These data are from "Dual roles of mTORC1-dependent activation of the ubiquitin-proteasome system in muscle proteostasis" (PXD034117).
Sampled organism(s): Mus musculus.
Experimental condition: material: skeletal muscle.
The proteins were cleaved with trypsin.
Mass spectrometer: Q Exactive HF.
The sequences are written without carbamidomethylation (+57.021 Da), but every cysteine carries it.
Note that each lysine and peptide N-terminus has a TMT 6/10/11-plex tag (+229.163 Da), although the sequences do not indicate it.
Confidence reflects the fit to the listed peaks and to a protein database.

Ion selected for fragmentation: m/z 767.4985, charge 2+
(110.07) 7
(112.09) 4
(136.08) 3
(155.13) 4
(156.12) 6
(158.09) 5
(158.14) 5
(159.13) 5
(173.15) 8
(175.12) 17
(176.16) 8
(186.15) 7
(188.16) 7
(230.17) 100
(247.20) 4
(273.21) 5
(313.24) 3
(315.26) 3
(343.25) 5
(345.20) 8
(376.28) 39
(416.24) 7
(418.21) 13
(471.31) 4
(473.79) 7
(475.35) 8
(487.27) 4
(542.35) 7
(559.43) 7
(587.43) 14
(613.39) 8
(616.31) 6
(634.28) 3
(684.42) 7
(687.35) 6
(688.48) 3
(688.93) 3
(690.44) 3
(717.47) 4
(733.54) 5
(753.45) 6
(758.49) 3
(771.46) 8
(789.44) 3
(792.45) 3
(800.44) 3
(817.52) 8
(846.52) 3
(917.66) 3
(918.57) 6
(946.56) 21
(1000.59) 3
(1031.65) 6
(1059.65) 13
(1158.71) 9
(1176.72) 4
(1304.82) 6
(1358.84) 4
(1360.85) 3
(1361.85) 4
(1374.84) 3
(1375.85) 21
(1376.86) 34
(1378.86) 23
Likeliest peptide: KTEEIVK (confidence 0.99)
PTMs: only the fixed ones; Calculated mass: 1532.9746 Da; Precursor mass error: +5.1 ppm; Matched intensity: 44%; Bonds covered: 6 of 6; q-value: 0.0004; Source protein: Acyl-coenzyme A diphosphatase NUDT19 (Nudt19, P11930); Location: 307-313; Protein's organism: Mus musculus; Order not fixed by the main ion series: none
Assigned peaks:
y1	376.28
y2	475.35
y4	717.47
y5	846.52
b1	587.43
b2	688.48
b3	817.52
b4	946.56
b4++	473.79
b5	1059.65
b6	1158.71
a1	559.43
a4	918.57
a5	1031.65
parent-H2O++	758.49
whole tag	230.17